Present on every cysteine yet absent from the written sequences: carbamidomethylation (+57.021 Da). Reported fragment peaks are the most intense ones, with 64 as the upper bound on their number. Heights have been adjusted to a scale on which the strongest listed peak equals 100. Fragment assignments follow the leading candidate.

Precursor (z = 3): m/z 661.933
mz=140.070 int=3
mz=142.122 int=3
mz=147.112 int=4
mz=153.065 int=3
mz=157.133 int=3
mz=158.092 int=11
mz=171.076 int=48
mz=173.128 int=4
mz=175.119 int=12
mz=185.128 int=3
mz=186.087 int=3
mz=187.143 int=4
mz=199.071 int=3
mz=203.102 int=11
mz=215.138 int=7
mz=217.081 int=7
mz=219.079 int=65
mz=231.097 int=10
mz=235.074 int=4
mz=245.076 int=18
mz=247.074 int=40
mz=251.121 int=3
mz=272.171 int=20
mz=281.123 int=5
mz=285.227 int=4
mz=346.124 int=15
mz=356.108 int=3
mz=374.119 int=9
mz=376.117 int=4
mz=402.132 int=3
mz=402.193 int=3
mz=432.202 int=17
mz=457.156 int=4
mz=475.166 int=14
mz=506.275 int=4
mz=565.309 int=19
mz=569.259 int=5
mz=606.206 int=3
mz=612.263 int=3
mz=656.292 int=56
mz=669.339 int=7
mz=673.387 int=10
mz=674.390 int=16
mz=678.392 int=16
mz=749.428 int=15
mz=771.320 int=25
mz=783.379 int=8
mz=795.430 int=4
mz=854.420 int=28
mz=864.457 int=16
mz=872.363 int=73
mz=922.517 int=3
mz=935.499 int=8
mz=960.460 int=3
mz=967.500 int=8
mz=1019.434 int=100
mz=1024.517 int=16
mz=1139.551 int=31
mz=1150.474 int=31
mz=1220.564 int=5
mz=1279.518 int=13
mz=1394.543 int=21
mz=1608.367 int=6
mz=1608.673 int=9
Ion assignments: 175.119 -> y1 +R, 272.171 -> y2 +P, 432.202 -> y3 +C, 569.259 -> y4 +H, 656.292 -> y5 +S, 771.320 -> y6 +D, 872.363 -> y7 +T, 1019.434 -> y8 +F, 1150.474 -> y9 +M, 1279.518 -> y10 +E, 1394.543 -> y11 +D, 247.074 -> b2 +DM, 158.092 -> y1-NH3, 219.079 -> a2, 187.143 -> int. IT-CO, 199.071 -> int. TD-H2O, 203.102 -> int. TE-CO, 215.138 -> int. IT, 217.081 -> int. TD, 231.097 -> int. TE, 245.076 -> int. ED, 346.124 -> int. TED, 356.108 -> int. EDE-H2O, 374.119 -> int. EDE, 376.117 -> int. DEM, 475.166 -> int. TEDE
First choice: DMITEDEMFTDSHCPR, probability 0.99
Modifications: only the fixed ones | Theoretical neutral mass: 1982.7808 Da | Intensity explained: 64% | Measured neutral mass: 1982.777 Da | Residues whose order the peaks leave open: D1-M2, I3-E5
Probably mixed in: LADENSTTSEADAINYIR [z=3] - 185.128 -> b2, 565.309 -> y4, 678.392 -> y5, 749.428 -> y6, 864.457 -> y7, 935.499 -> y8

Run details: Sample from Schistosoma mansoni. Recorded for this sample: material: esophageal fragment of adult worm; time: adult, 45 days after mouse infection. The proteins underwent trypsin digestion. Instrument: Q Exactive HF.